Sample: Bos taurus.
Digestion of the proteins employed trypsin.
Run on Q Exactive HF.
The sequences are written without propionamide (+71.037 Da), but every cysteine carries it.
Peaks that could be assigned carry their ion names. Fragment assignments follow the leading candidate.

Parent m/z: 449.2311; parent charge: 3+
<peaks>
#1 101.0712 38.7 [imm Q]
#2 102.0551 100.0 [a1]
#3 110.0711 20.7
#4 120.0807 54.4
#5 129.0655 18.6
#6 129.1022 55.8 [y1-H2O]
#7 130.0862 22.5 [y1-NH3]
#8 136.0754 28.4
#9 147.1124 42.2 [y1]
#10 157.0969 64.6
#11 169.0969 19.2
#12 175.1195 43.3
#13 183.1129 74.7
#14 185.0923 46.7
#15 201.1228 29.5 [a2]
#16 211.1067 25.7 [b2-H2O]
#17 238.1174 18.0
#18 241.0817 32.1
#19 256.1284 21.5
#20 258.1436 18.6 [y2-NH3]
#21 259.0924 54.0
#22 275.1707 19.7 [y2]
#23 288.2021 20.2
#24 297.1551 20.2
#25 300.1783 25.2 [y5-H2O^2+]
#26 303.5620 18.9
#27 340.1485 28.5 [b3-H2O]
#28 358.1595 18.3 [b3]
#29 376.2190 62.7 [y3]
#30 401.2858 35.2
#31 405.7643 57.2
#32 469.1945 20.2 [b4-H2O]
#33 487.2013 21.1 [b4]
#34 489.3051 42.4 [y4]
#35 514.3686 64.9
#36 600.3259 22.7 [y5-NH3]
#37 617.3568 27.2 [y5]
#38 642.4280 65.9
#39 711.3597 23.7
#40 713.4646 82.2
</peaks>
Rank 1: EVEELEQLTQK, 98%
PTMs: none
Bond coverage: 7 of 10
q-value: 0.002
Taxon: Bos taurus
Order not shown by the fragments: E1-E3, L5-E6
Looks chimeric with: SPAQILLR [z=2] - 175.1195 is y1, 185.0923 is b2, 256.1284 is b3, 288.2021 is y2, 401.2858 is y3, 514.3686 is y4, 642.4280 is y5, 713.4646 is y6